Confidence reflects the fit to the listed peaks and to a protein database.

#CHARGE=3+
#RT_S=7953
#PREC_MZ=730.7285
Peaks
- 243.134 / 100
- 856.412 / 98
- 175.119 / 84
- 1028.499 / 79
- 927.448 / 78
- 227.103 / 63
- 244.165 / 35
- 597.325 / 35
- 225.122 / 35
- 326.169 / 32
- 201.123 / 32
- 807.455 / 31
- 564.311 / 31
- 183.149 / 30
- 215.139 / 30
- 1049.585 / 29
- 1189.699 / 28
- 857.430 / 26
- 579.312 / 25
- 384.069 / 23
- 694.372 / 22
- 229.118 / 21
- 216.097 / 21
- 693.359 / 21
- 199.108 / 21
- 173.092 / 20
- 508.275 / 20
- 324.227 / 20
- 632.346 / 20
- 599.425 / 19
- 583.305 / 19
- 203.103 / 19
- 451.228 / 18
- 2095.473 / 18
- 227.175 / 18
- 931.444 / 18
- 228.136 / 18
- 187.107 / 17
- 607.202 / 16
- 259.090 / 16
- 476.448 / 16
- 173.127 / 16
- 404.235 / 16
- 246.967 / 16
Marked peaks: y1 (175.119) | y3 (451.228) | y4 (564.311) | y5 (693.359) | y6 (856.412) | y7 (927.448) | y8 (1028.499) | b2 (227.103) | b3 (326.169) | b6 (597.325) | b7 (694.372) | b8 (807.455) | b10 (1049.585) | b5-H2O (508.275) | b6-H2O (579.312) | a2 (199.108) | int. TA (173.092) | int. SI-CO (173.127) | int. VS (187.107) | int. SI (201.123) | int. LT (215.139) | int. LE-H2O (225.122) | int. LL (227.175) | int. EV (229.118) | int. LE (243.134) | int. PLL (324.227)
Peptide: PEVSIAPLLELTAYEIFER (very strong)
Mods: none
Error: +0.8 ppm
Share of listed intensity explained: 73%
Bonds covered: 13 of 18
Protein: Nucleolar complex protein 4 homolog (NOC4L, Q9BVI4)
Protein positions: 463-481
Organism: Homo sapiens
Neutral mass: 2189.164 Da
Peptide ends: one end was not made by the enzyme

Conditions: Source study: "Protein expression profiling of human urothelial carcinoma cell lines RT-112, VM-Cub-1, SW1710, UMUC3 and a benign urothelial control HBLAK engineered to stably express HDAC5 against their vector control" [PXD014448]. This sample is of Homo sapiens origin. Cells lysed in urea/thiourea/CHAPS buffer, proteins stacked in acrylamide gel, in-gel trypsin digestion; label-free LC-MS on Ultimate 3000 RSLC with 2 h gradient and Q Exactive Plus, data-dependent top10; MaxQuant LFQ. Proteolytic enzyme: trypsin. Ion dissociation was performed by HCD.